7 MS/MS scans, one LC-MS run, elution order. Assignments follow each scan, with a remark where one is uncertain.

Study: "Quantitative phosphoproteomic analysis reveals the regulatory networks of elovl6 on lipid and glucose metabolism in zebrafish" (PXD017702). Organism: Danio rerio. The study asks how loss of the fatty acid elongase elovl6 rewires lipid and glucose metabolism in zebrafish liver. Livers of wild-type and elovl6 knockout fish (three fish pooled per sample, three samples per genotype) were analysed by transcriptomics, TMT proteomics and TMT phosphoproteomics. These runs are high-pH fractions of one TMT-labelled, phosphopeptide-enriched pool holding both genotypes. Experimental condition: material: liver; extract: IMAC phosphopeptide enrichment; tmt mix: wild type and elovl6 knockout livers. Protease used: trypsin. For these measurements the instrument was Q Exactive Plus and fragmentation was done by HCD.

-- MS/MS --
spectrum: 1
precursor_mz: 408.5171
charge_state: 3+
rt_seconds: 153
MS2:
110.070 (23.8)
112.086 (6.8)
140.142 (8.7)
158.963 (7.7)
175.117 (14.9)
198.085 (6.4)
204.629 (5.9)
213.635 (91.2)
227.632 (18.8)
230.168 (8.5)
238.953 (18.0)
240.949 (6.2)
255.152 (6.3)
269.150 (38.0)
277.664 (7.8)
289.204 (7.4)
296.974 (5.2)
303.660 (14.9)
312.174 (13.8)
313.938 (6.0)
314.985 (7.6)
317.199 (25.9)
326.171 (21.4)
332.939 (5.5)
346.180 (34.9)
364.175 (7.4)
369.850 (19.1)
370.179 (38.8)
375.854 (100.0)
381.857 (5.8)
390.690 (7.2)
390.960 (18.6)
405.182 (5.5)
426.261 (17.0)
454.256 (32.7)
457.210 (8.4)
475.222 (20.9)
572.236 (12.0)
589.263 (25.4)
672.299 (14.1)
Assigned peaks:
175.117: y1 +R
346.180: y3 +GN
475.222: y4 +E
589.263: y5 +N
317.199: b1 +[TMT6plex]-S
454.256: b2 +H
227.632: b2++
457.210: y4-H2O
572.236: y5-NH3
672.299: y6-H3PO4
405.182: y7-H3PO4++
269.150: b3-H3PO4++
326.171: b4-H3PO4++
390.690: b5-H3PO4++
289.204: a1
426.261: a2
375.854: p-H3PO4+++
110.070: imm. H
112.086: imm. R-NH3
230.168: whole tag
Possible peptides:
- [TMT6plex]-SHT[Phospho]NEGNR [99%]

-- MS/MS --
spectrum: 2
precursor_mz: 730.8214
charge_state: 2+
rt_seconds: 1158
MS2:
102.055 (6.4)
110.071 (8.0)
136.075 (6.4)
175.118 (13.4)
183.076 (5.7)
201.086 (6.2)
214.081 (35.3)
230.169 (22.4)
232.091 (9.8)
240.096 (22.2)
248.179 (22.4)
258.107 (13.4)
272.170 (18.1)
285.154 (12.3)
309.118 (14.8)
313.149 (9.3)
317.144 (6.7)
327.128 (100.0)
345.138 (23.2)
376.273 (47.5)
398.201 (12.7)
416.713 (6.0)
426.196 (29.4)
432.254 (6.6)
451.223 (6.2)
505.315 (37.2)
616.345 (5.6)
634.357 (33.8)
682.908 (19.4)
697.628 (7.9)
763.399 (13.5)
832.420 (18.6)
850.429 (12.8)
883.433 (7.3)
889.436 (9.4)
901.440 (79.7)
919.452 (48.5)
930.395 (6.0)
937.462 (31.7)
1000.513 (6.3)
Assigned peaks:
376.273: y1 +K[TMT6plex]
505.315: y2 +E
634.357: y3 +E
763.399: y4 +E
930.395: y5 +S[Phospho]
201.086: b2 +[Acetyl]-AS
258.107: b3 +G
345.138: b4 +S
616.345: y3-H2O
832.420: y5-H3PO4
416.713: y5-H3PO4++
919.452: y6-H3PO4
183.076: b2-H2O
240.096: b3-H2O
327.128: b4-H2O
426.196: b5-H2O
317.144: a4
214.081: int. SGS-H2O
232.091: int. SGS
102.055: imm. E
230.169: whole tag
Possible peptides:
- [Acetyl]-ASGSVSS[Phospho]EEEK[TMT6plex] [95%]

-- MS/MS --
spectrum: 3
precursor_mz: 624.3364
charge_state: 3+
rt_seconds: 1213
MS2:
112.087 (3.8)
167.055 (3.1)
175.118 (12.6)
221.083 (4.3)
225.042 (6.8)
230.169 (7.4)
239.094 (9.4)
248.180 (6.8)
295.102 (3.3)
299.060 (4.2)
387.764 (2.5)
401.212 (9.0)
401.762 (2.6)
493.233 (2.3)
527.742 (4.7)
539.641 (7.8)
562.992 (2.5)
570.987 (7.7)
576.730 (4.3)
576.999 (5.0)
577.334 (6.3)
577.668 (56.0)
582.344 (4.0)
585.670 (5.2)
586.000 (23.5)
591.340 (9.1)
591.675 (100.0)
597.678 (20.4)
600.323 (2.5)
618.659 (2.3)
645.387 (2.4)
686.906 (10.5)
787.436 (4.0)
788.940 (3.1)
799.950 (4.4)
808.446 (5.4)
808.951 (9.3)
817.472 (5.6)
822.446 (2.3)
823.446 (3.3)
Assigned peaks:
175.118: y1 +R
401.212: y3 +PE
401.762: b3++ +[TMT6plex]-TNK[TMT6plex]
645.387: b7++
787.436: y6-H3PO4
686.906: b8-H3PO4++
799.950: b10-H3PO4++
591.675: p-H3PO4+++
618.659: p-NH3+++
112.087: imm. R-NH3
230.169: whole tag
Possible peptides:
- [TMT6plex]-TNK[TMT6plex]PSFRT[Phospho]PER [90%]
- [TMT6plex]-TNK[TMT6plex]PS[Phospho]FRTPER [10%]
Too few site-determining ions to place the modification firmly.

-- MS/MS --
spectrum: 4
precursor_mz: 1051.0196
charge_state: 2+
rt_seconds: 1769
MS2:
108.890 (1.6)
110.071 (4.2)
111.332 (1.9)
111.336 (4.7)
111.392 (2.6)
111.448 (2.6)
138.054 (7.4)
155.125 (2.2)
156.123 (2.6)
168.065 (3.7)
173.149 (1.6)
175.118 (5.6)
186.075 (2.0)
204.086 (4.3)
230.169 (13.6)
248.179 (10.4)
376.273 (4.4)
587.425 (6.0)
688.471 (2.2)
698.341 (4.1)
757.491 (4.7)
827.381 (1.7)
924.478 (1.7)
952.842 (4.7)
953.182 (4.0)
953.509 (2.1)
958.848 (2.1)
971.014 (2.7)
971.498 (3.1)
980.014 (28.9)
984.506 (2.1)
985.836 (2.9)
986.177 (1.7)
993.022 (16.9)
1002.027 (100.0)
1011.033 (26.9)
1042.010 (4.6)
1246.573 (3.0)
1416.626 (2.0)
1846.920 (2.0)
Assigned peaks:
175.118: y1 +R
698.341: y6
827.381: y7 +E
1246.573: y11
587.425: b1 +[TMT6plex]-K[TMT6plex]
688.471: b2 +T
1416.626: y13-H3PO4
757.491: b3-H3PO4
1002.027: p-H3PO4++
1042.010: p-H2O++
230.169: whole tag
Possible peptides:
- [TMT6plex]-K[TMT6plex]TS[Phospho]FSNAESFSTTR [85%]

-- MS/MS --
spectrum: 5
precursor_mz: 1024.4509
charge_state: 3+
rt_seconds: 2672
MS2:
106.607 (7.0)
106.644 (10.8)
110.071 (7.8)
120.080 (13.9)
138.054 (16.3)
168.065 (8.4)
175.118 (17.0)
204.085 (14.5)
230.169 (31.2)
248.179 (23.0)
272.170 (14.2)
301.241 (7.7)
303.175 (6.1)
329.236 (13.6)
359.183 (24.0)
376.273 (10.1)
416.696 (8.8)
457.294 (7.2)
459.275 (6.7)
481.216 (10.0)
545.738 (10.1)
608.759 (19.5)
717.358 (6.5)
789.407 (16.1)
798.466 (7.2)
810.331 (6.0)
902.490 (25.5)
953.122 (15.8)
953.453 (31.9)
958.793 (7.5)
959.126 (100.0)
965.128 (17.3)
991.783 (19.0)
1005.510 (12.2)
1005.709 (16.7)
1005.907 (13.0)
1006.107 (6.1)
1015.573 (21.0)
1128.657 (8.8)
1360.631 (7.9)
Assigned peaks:
175.118: y1 +R
303.175: y2 +Q
459.275: y3 +R
717.358: y5 +EE
359.183: y5++
416.696: y6++ +D
481.216: y7++ +E
545.738: y8++ +E
329.236: b1 +[TMT6plex]-V
457.294: b2 +Q
789.407: b6
902.490: b7 +L
1015.573: b8 +I
1128.657: b9 +L
608.759: y10-H3PO4++
301.241: a1
991.783: p-H3PO4+++
230.169: whole tag
Possible peptides:
- [TMT6plex]-VQSGMGLILQGYNS[Phospho]GS[Phospho]EEDEERQR [80%]
- [TMT6plex]-VQSGMGLILQGY[Phospho]NSGS[Phospho]EEDEERQR [15%]
Too few site-determining ions to place the modification firmly.

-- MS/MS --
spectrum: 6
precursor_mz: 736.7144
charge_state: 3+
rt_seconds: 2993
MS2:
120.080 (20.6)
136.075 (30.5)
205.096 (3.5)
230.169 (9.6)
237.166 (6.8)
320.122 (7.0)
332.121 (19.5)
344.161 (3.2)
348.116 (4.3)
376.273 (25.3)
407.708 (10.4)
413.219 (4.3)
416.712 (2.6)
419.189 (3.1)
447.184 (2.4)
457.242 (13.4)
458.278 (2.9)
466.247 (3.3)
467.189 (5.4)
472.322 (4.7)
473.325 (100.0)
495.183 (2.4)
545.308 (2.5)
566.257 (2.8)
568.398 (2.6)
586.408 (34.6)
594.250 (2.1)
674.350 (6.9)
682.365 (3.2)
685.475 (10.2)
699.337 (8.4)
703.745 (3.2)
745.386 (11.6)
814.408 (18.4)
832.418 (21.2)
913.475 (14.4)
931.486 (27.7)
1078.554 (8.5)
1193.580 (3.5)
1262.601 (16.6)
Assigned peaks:
376.273: y1 +K[TMT6plex]
473.325: y2 +P
237.166: y2++
586.408: y3 +L
685.475: y4 +V
458.278: b2 +[TMT6plex]-DI
545.308: b3 +S
674.350: b4 +E
745.386: b5 +A
832.418: b6 +S
931.486: b7 +V
1078.554: b8 +F
1193.580: b9 +D
568.398: y3-H2O
814.408: b6-H2O
913.475: b7-H2O
1262.601: b10-H3PO4
120.080: imm. F
136.075: imm. Y
230.169: whole tag
Possible peptides:
- [TMT6plex]-DISEASVFDS[Phospho]YVLPK[TMT6plex] [90%]
- [TMT6plex]-DISEASVFDSY[Phospho]VLPK[TMT6plex] [5%]
Too few site-determining ions to place the modification firmly.

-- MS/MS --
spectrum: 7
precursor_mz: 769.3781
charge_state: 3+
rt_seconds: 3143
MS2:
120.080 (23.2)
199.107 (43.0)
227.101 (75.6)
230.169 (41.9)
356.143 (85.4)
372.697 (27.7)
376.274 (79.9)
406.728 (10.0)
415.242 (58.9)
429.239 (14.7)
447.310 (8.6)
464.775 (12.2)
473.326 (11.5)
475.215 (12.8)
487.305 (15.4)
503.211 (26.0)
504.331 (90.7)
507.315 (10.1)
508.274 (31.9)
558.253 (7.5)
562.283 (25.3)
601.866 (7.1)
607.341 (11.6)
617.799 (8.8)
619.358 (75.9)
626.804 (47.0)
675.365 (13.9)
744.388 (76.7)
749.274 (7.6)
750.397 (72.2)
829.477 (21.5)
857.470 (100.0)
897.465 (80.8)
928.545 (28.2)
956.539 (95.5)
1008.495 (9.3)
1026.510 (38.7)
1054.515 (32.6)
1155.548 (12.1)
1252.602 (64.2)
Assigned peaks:
376.274: y1 +K[TMT6plex]
504.331: y2 +Q
619.358: y3 +D
750.397: y4 +M
897.465: y5 +F
1026.510: y6 +E
1155.548: y7 +E
1252.602: y8 +P
626.804: y8++
562.283: b3 +[TMT6plex]-MSN
675.365: b4 +L
1054.515: b7 +S[Phospho]LV
487.305: y2-NH3
1008.495: y6-H2O
617.799: y8-H2O++
744.388: b5-H3PO4
857.470: b6-H3PO4
956.539: b7-H3PO4
199.107: int. PE-CO
227.101: int. PE
356.143: int. PEE
503.211: int. PEEF
749.274: int. PEEFMD
120.080: imm. F
230.169: whole tag
Possible peptides:
- [TMT6plex]-MSNLS[Phospho]LVPEEFMDQK[TMT6plex] [99%]